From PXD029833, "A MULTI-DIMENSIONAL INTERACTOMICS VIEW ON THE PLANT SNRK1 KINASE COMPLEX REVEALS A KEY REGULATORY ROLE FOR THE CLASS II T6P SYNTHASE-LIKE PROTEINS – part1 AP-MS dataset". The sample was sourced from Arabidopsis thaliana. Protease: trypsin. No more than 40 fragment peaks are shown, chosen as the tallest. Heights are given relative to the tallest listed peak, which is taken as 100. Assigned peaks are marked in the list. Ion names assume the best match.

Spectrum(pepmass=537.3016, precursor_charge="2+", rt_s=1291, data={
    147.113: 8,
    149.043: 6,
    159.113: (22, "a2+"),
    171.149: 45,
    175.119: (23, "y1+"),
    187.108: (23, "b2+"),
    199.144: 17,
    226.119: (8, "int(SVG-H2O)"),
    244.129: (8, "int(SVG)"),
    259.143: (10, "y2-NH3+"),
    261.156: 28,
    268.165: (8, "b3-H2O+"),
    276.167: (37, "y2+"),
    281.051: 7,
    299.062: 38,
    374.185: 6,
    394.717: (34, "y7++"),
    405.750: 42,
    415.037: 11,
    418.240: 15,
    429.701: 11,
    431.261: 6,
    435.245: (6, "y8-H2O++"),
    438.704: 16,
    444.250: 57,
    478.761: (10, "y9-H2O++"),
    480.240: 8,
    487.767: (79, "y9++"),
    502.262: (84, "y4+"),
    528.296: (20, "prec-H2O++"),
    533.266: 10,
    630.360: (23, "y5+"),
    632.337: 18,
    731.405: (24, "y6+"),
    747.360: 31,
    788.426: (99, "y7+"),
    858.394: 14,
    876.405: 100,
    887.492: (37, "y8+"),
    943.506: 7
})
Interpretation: VSVGTKPETR
Reliability: 0.99
Elemental formula: C45H80N14O16; Residues the ladder does not order: P7-E8